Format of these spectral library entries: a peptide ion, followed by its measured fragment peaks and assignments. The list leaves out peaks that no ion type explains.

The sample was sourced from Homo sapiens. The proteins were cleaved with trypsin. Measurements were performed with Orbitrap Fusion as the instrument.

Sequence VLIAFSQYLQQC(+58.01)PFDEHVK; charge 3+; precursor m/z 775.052
185.164 999 a2
213.159 972 b2
326.243 277 b3
627.315 184 y5
871.430 903 y7
999.455 250 y16 2+
1032.441 602 y8
1142.515 221 y9-H2O
1143.496 364 y9-NH3
1160.510 364 y9
1271.542 310 y10-NH3
1288.572 258 y10
1401.650 362 y11
1564.694 272 y12
Estimated confidence: 0.99